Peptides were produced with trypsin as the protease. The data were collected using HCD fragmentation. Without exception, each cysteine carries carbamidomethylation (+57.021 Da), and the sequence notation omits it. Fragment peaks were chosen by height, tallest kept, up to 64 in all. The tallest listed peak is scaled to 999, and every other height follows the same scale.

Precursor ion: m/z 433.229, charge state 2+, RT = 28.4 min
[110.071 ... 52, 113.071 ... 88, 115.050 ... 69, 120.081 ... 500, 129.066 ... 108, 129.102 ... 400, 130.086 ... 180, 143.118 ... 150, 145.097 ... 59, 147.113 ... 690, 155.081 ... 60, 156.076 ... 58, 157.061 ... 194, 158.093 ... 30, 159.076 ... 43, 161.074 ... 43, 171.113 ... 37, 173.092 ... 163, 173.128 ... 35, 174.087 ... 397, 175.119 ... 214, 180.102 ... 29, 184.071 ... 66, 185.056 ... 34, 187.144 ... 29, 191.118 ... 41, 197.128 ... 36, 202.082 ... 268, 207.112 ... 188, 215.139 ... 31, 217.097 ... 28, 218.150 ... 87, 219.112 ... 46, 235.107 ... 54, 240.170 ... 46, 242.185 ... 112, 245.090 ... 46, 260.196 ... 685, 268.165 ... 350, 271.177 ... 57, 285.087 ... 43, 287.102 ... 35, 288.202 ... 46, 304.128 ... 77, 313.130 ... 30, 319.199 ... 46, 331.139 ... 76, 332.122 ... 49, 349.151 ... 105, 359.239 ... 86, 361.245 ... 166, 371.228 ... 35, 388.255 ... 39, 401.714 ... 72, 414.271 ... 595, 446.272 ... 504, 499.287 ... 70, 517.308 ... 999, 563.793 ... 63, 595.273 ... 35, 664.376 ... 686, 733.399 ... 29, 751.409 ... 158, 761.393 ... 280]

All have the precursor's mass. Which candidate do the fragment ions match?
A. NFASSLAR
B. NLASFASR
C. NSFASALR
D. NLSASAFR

It is C, NSFASALR. b and y ions matched in the spectrum: 4 for A, 2 for B, 9 for C and 2 for D.

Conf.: confident
Labelled peaks: 120.081 is Imm-F; 158.093 is y1-NH3; 159.076 is AS internal; 174.087 is a2; 175.119 is y1; 184.071 is b2-H2O; 185.056 is b2-NH3; 191.118 is FA-CO internal; 202.082 is b2; 207.112 is SF-CO internal; 217.097 is SF-H2O internal; 219.112 is FA internal; 235.107 is SF internal; 271.177 is y2-NH3; 288.202 is y2; 331.139 is b3-H2O; 332.122 is b3-NH3; 349.151 is b3; 359.239 is y3; 446.272 is y4; 517.308 is y5; 664.376 is y6; 733.399 is y7-H2O; 751.409 is y7